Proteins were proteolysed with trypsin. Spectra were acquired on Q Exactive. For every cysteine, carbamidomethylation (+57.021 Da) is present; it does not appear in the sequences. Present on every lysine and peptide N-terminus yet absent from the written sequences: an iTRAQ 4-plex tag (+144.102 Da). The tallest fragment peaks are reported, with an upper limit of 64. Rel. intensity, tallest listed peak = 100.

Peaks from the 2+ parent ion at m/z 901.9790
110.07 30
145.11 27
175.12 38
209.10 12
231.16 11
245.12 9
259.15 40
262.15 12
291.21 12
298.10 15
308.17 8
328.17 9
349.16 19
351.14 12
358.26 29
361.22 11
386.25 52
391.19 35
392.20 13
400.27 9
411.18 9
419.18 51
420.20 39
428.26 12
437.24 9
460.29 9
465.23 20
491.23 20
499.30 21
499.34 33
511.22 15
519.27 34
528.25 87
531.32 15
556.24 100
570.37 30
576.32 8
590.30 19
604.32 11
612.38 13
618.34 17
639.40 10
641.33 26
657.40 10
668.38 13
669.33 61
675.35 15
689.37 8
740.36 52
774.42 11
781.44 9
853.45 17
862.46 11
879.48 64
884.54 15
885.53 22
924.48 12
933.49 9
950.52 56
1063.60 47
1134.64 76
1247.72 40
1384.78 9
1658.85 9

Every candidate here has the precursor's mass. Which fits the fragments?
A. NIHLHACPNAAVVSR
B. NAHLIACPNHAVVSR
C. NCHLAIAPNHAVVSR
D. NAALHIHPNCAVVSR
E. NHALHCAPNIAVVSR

C, i.e. NCHLAIAPNHAVVSR. The matched b and y ions number 6 for A, 9 for B, 19 for C, 6 for D and 7 for E.

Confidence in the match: confident, 99%
Peak assignments: 110.07: imm(H), 145.11: cleaved tag, 175.12: y1, 209.10: int. HA, 231.16: a1, 245.12: y2-NH3, 259.15: b1, 262.15: y2, 298.10: int. CH, 308.17: int. HAV, 349.16: int. PNH, 361.22: y3, 391.19: a2, 411.18: int. CHL, 419.18: b2, 420.20: int. APNH, 460.29: y4, 519.27: int. PNHAV, 528.25: a3, 531.32: y5, 556.24: b3, 618.34: int. PNHAVV, 641.33: a4, 668.38: y6, 669.33: b4, 740.36: b5, 853.45: b6, 862.46: y8-NH3, 879.48: y8, 924.48: b7, 933.49: y9-NH3, 950.52: y9, 1063.60: y10, 1134.64: y11, 1247.72: y12, 1384.78: y13